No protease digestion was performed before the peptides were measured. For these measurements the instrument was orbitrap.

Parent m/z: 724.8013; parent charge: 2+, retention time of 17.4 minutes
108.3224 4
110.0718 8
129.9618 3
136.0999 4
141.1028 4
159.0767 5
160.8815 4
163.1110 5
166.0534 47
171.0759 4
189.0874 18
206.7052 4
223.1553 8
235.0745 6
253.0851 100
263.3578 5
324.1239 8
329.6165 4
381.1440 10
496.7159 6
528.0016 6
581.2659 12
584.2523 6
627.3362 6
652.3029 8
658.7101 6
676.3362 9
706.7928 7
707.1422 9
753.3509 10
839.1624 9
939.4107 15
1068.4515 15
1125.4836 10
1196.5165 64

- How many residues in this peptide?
  Residue count: 14.

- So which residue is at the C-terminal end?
  That is methionine (M).

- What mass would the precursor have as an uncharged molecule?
  1447.588 Da [(m/z − 1.00728) × 2].

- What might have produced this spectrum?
  HISQDATGEEGASM[+15.9949] [99%]

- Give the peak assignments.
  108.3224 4 ?
110.0718 8 H immonium
129.9618 3 ?
136.0999 4 ?
141.1028 4 ?
159.0767 5 internal TG
160.8815 4 ?
163.1110 5 ?
166.0534 47 y1
171.0759 4 ?
189.0874 18 y2-CH4SO
206.7052 4 ?
223.1553 8 a2
235.0745 6 y2-H2O
253.0851 100 y2
263.3578 5 ?
324.1239 8 y3
329.6165 4 ?
381.1440 10 y4
496.7159 6 ?
528.0016 6 ?
581.2659 12 b5
584.2523 6 ?
627.3362 6 ?
652.3029 8 b6
658.7101 6 ?
676.3362 9 ?
706.7928 7 ?
707.1422 9 ?
753.3509 10 b7
839.1624 9 ?
939.4107 15 b9
1068.4515 15 b10
1125.4836 10 b11
1196.5165 64 b12

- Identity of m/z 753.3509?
  The m/z 753.3509 peak is b7, meaning the first 7 residues (HISQDAT), charge 1+.